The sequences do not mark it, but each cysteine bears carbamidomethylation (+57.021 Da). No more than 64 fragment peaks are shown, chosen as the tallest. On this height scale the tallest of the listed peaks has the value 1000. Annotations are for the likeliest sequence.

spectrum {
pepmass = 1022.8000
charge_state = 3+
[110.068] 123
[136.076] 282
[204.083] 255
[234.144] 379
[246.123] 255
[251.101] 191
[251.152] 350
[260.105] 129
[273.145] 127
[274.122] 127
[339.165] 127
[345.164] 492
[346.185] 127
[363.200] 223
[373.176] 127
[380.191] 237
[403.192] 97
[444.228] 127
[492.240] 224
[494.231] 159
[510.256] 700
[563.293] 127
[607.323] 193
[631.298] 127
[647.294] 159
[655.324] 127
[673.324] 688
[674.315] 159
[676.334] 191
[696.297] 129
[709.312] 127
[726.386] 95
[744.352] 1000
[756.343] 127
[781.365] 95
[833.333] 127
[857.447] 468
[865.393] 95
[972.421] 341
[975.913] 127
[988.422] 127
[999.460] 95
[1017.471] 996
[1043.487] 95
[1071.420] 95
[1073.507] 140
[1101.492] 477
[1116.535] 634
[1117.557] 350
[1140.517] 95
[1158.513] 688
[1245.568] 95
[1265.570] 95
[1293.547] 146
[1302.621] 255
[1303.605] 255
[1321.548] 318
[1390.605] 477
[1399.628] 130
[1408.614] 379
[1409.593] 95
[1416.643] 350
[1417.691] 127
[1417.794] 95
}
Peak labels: y2 +SK (234.144); y4 +FE (510.256); y5 +Y (673.324); y6 +A (744.352); y7 +L (857.447); y8 +C (1017.471); y9 +V (1116.535); y10 +W (1302.621); y11 +N (1416.643); b2 +LH (251.152); b3 +E (380.191); b5 +GG (494.231); b6 +L (607.323); b10 (1101.492); b11 +G (1158.513); b12 +Y (1321.548); b13 +S (1408.614); b17++ (975.913); y4-H2O (492.240); y8-H2O (999.460); y11-NH3 (1399.628); b7-H2O (676.334); b11-H2O (1140.517); b13-H2O (1390.605); internal YS (251.101); internal VC (260.105); internal CL (274.122); internal VCLA (444.228); imm(Y) (136.076)
Call: LHEGGLSDYEGYSLENWVCLAYFESK, 99%
Modified residues: only the fixed ones; Formula: C139H196N32O45S; Theoretical neutral mass: 3065.3753 Da; Error: +0.9 ppm; Intensity explained: 66%; Bond coverage: 17 of 25; Organism: Sus scrofa; Measured neutral mass: 3065.378 Da; Order taken from the database: L1-H2, S7-E10, L14-E15, F23-E24, S25-K26

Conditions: The specimen is from Sus scrofa domesticus. Protease: trypsin. The instrument in this experiment was TripleTOF 5600.